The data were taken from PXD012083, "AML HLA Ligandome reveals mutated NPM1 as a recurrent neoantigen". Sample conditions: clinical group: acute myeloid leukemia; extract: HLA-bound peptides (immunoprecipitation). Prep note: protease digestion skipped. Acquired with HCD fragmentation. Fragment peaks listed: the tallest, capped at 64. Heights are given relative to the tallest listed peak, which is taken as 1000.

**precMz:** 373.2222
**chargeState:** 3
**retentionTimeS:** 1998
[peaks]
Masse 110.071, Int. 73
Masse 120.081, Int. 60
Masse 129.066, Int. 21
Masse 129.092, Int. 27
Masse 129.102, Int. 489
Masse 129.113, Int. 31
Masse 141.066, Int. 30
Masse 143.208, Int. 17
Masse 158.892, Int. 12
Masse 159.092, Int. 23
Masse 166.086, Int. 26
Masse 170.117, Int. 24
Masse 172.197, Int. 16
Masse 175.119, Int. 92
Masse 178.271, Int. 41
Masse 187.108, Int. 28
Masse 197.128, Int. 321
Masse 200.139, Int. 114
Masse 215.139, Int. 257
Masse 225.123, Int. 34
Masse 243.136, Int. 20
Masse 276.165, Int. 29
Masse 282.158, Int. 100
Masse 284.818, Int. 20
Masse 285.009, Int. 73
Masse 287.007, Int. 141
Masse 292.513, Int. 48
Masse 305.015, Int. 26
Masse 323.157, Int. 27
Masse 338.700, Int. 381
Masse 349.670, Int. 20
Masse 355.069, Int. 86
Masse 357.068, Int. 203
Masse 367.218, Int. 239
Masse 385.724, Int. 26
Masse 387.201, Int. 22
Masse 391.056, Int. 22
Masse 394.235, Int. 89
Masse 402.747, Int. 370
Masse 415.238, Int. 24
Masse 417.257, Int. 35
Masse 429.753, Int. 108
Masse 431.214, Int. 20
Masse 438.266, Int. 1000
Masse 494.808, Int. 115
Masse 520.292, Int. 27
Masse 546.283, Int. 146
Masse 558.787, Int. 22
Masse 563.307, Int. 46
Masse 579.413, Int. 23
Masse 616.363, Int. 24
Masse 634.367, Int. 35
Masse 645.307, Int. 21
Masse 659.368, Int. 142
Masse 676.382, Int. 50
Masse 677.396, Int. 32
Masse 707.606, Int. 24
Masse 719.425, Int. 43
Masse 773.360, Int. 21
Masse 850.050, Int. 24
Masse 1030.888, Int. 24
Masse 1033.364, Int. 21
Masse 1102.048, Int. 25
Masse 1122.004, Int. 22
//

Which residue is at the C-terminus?
R, that is, arginine.

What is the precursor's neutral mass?
The neutral mass is 1116.645 Da, from (m/z − 1.00728) × 3.

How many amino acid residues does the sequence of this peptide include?
9 residues in total.

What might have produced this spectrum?
ELAKIMRTR 99%

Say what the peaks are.
175.119 = y1, 276.165 = y2, 563.307 = y4, 282.158 = y4^2+, 338.700 = y5^2+, 402.747 = y6^2+, 438.266 = y7^2+, 292.513 = y7^3+, 494.808 = y8^2+, 243.136 = b2, 415.238 = y3-NH3, 546.283 = y4-NH3, 659.368 = y5-NH3, 394.235 = y6-NH3^2+, 429.753 = y7-NH3^2+, 225.123 = b2-H2O, 215.139 = a2, 367.218 = precursor-H2O^3+, 200.139 = internal-AK, 129.113 = R immonium